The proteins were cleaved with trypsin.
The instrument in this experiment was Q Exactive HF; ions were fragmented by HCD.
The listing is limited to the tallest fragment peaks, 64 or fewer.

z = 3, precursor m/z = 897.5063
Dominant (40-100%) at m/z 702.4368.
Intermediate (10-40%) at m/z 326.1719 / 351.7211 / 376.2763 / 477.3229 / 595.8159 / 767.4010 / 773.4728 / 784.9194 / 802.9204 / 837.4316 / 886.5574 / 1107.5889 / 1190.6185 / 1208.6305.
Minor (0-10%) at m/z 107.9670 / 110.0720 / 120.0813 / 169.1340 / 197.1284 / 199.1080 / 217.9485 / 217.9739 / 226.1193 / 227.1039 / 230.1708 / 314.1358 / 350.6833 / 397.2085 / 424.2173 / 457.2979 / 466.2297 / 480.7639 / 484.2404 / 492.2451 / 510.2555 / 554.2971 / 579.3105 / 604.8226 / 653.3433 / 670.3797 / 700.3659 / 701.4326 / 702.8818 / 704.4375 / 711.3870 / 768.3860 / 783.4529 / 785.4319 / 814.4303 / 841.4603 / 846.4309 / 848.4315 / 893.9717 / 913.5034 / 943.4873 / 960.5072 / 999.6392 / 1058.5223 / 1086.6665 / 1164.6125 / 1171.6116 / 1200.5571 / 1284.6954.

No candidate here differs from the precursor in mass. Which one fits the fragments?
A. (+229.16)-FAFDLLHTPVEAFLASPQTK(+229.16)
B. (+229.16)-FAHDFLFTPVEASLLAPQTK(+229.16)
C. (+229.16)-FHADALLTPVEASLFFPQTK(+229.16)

B ((+229.16)-FAHDFLFTPVEASLLAPQTK(+229.16)). How many b and y ions match? 5 for A, 22 for B and 7 for C.

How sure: 99%
Peak annotations:
376.2763: y1
477.3229: y2
702.4368: y4
351.7211: y4++
773.4728: y5
886.5574: y6
999.6392: y7
1086.6665: y8
700.3659: b4
350.6833: b4++
424.2173: b5++
960.5072: b6
480.7639: b6++
1107.5889: b7
554.2971: b7++
1208.6305: b8
604.8226: b8++
653.3433: b9++
702.8818: b10++
767.4010: b11++
802.9204: b12++
846.4309: b13++
783.4529: y13-H2O++
1190.6185: b8-H2O
595.8159: b8-H2O++
837.4316: b13-H2O++
893.9717: b14-H2O++
169.1340: internal-PV-CO
197.1284: internal-PV
199.1080: internal-TP
226.1193: internal-PQ
326.1719: internal-PVE
397.2085: internal-PVEA
484.2404: internal-PVEAS
110.0720: immonium H
120.0813: immonium F
230.1708: cleaved tag